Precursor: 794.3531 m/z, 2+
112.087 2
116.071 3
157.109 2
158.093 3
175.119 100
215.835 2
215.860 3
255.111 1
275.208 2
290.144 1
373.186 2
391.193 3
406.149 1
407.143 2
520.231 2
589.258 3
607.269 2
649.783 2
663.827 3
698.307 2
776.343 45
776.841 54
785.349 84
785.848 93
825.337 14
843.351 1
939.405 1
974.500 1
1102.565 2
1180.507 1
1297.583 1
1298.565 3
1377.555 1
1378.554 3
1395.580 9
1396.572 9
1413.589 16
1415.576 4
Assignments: y1+ at 175.12 | y2+ at 290.14 | y3+ at 391.19 | y4+ at 520.23 | y5+ at 607.27 | b7+ at 825.34 | b11+ at 1298.57 | b11++ at 649.78 | b12+ at 1413.59 | y1-H2O+ at 157.11 | y1-NH3+ at 158.09 | y3-H2O+ at 373.19 | y5-H2O+ at 589.26 | b12-H2O+ at 1395.58 | b12-NH3+ at 1396.57 | precursor-H2O++ at 785.35 | precursor-NH3++ at 785.85 | imm R-NH3 at 112.09
Match: DSTSYRDRSETDR (high)
PTMs: none | Calculated mass: 1586.6921 Da | Error: -0.3 ppm | Matched intensity: 72% | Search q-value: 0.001 | Protein: Probable ATP-dependent RNA helicase DDX17 (Ddx17, Q501J6) | Protein positions: 519-531 | Protein's organism: Mus musculus | Observed mass: 1586.692 Da

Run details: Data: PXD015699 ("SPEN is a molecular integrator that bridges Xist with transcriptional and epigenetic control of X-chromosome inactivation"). Derived from Mus musculus. Recorded for this sample: material: nuclear extract; extract: GFP-trap immunoprecipitate. Proteins were subjected to digestion with trypsin. Data were collected with HCD fragmentation on Q Exactive HF-X.